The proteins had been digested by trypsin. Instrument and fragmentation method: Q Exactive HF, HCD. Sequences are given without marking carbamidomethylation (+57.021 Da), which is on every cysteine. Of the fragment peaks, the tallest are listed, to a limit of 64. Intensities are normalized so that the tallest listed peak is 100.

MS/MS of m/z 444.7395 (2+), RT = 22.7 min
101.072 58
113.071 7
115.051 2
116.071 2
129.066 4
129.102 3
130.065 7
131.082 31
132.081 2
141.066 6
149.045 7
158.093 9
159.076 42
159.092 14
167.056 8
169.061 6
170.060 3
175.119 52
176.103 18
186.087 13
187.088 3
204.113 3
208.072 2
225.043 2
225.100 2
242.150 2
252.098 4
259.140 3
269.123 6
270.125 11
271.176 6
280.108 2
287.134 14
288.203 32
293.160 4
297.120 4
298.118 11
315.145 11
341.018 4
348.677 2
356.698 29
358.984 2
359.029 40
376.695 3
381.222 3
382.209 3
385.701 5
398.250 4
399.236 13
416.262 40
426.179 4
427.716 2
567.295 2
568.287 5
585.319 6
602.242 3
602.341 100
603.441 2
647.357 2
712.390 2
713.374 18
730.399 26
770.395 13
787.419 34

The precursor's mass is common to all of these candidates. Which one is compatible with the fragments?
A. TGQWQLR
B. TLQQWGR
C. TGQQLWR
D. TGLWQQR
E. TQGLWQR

A, sequence TGQWQLR. b and y ion matches: 8 for A, 2 for B, 6 for C, 4 for D and 4 for E.

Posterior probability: 99%
Assigned peaks: 175.119 (y_1 +R), 288.203 (y_2 +L), 416.262 (y_3 +Q), 602.341 (y_4 +W), 730.399 (y_5 +Q), 787.419 (y_6 +G), 159.076 (b_2 +TG), 287.134 (b_3 +Q), 158.093 (y_1-NH3), 271.176 (y_2-NH3), 398.250 (y_3-H2O), 399.236 (y_3-NH3), 585.319 (y_4-NH3), 293.160 (y_4-NH3++), 713.374 (y_5-NH3), 770.395 (y_6-NH3), 385.701 (y_6-NH3++), 141.066 (b_2-H2O), 269.123 (b_3-H2O), 131.082 (a_2), 259.140 (a_3), 186.087 (int. GQ), 242.150 (int. QL), 315.145 (int. QW), 101.072 (immonium Q), 159.092 (immonium W), 187.088 (int. GQ iso1)